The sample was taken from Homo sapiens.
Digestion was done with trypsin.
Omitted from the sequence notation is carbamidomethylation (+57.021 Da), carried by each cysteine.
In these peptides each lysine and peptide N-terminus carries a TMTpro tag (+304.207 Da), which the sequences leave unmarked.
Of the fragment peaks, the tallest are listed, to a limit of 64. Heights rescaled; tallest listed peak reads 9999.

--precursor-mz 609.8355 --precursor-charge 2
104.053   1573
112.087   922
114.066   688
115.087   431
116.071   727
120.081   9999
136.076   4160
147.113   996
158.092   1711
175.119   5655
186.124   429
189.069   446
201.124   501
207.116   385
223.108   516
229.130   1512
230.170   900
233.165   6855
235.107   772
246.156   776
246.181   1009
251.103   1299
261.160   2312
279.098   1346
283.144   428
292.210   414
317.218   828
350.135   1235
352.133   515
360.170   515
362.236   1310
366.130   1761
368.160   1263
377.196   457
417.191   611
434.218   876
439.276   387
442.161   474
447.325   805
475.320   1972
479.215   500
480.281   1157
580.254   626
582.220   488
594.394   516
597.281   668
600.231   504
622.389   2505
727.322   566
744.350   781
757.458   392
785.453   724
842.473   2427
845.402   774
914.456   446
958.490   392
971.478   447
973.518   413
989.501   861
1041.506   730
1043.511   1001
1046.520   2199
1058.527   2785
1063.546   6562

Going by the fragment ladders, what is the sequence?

A precursor at m/z 609.8355 with charge 2+ means a neutral mass of 1217.656 Da.

From a start of water plus a proton (19.018), the y ions read from the C-terminal end:
y1 175.119: +156.101 = R
y2 246.156: +71.037 = A
y3 377.196: +131.040 = M
y4 434.218: +57.022 = G
y5 597.281: +163.063 = Y
y6 744.350: +147.069 = F
Between the last y ion and the whole peptide (MH+): 474.31 = a gap that fits A + V, or G + L/I, after taking off the terminal +304.21 (order open)

b ladder, read from the N-terminal end, beginning with a proton (1.007):
b1 362.236: +361.229 = G with the terminal +304.21
b2 475.320: +113.084 = L/I
b3 622.389: +147.069 = F
b4 785.453: +163.064 = Y
b5 842.473: +57.020 = G
b6 973.518: +131.045 = M
Delta (MH+ - H2O - last b): 227.14 = a gap that fits A + R, or L/I + N, or Q + V (order open)

The matched peptide reads GIFYGMAR and has a calculated mass of 1217.655 Da. These steps cannot tell L from I.

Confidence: 99%
Peak annotations: 175.119 = y_1, 246.156 = y_2, 377.196 = y_3, 434.218 = y_4, 597.281 = y_5, 744.350 = y_6, 362.236 = b_1, 475.320 = b_2, 622.389 = b_3, 785.453 = b_4, 842.473 = b_5, 973.518 = b_6, 158.092 = y_1-NH3, 229.130 = y_2-NH3, 360.170 = y_3-NH3, 417.191 = y_4-NH3, 580.254 = y_5-NH3, 727.322 = y_6-NH3, 447.325 = a_2, 594.394 = a_3, 757.458 = a_4, 189.069 = GM internal, 233.165 = IF-CO internal, 261.160 = IF internal, 352.133 = YGM internal, 368.160 = FYG internal, 104.053 = immonium M, 112.087 = immonium R-NH3, 120.081 = immonium F, 136.076 = immonium Y